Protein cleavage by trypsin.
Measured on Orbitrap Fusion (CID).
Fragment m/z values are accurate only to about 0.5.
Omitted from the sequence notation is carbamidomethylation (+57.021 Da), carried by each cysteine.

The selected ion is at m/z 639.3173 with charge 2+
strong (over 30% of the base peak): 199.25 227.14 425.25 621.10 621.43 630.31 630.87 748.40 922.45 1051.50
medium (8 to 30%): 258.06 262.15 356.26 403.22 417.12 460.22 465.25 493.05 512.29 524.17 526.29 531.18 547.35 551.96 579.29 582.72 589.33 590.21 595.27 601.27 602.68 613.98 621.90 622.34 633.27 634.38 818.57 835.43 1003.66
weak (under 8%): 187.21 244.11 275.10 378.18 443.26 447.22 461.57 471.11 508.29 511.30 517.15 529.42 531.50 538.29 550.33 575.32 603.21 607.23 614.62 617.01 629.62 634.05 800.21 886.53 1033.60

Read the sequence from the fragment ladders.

The uncharged mass of the precursor at m/z 639.3173 (2+) is 1276.620 Da.

y series from the C-terminal end, starting value H2O + H+ (19.018):
y2 275.10: +256.08 = a mass that would fit K/Q + K/Q
y3 403.22: +128.12 = K/Q
y4 460.22: +57.00 = G
y5 547.35: +87.13 = S
y6 634.38: +87.03 = S
y7 748.40: +114.02 = N
y8 835.43: +87.03 = S
y9 922.45: +87.02 = S
y10 1051.50: +129.05 = E
Gap from the last y ion to MH+: 226.13 = a gap that may be E + P, or L/I + L/I (this step gives no order)

Reading the b ions from the N-terminus, with a proton (1.007) as the start:
b2 227.14: +226.13 = a gap that may be E + P, or L/I + L/I (this step gives no order)
b3 356.26: +129.12 = E
b? 818.57: +462.31 = a stretch of undetermined residues

So far the sequence reads {226.13}ESSNSSG(K/Q){256.08}, with masses in place of the unread parts.

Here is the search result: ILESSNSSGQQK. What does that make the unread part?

- IL: calculated 226.168, observed 226.13
- QK: calculated 256.154, observed 256.08
Total: 1276.626 Da calculated, 1276.620 Da from the precursor.

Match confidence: firm, 99%
Labelled peaks: a2 at 199.25, b2 at 227.14, y2 at 275.10, b3 at 356.26, y3 at 403.22, b4-H2O at 425.25, y4 at 460.22, b5-H2O at 512.29, y10++ at 526.29, y5-H2O at 529.42, y5 at 547.35, y11++ at 582.72, p-H2O++ at 630.31, y6 at 634.38, y7 at 748.40, b8 at 818.57, y8 at 835.43, y9 at 922.45, y10-H2O at 1033.60, y10 at 1051.50